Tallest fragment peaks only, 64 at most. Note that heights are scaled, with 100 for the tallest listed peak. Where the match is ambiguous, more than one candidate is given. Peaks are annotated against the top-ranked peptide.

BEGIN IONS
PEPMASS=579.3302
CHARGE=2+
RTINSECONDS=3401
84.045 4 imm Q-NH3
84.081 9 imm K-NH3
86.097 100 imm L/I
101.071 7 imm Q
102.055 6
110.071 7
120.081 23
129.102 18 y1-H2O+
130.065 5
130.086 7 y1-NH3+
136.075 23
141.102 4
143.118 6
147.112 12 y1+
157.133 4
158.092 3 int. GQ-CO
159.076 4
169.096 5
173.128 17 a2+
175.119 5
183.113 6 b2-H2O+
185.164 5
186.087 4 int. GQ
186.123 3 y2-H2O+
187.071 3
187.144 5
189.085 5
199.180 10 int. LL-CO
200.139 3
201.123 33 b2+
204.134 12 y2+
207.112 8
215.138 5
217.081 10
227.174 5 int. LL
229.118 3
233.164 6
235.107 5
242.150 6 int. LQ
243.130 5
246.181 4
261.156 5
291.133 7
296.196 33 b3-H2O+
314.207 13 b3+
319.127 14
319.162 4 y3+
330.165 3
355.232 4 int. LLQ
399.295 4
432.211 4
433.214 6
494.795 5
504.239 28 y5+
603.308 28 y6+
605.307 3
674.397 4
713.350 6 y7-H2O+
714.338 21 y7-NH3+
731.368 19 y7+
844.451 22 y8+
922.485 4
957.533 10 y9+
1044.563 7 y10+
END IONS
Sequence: LSLLQVGQDGK [99%]
PTMs: none
Share of listed intensity explained: 67%
Bond coverage: 9 of 10
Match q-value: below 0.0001
Protein: Uncharacterized protein (100115831, A0A7M7H1W5)
Species: Nasonia vitripennis
Observed mass: 1156.646 Da

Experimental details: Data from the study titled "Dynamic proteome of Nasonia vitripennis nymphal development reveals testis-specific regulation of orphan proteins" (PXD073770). Sample origin: Nasonia vitripennis. The digestion used trypsin. Run on Q Exactive HF.